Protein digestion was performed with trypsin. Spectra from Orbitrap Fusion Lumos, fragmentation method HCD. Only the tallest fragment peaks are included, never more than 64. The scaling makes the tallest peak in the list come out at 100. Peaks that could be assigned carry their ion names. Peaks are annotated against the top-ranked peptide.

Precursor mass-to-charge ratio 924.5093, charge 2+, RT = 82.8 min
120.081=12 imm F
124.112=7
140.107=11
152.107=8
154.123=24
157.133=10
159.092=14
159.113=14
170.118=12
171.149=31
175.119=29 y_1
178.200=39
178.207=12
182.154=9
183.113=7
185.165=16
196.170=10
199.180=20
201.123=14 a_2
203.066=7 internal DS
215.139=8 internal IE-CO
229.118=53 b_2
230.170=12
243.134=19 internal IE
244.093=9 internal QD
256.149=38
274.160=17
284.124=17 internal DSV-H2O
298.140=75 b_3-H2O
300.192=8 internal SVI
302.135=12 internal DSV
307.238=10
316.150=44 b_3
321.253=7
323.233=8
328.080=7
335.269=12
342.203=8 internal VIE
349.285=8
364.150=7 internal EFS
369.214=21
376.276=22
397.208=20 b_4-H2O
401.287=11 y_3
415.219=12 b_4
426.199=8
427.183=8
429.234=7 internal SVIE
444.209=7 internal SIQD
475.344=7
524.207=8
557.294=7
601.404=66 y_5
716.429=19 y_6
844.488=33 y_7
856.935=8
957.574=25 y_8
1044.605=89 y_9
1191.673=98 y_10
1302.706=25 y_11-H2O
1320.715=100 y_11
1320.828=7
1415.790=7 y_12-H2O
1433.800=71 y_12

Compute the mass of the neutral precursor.
1847.004 Da = 2 × (m/z − 1.00728).

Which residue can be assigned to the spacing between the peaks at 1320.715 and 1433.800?
Between the peaks lies a gap of 113.085, matching leucine or isoleucine (L/I), for which the residue mass is 113.084.

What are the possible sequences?
LDSVIEFSIQDSLLIR, probability 0.99

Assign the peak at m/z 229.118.
The ion b_2 gives the peak at m/z 229.118; it corresponds to the first 2 residues (LD), charge 1+.

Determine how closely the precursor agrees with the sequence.
The mass error is 0.0 ppm, as the calculated m/z is 924.5093.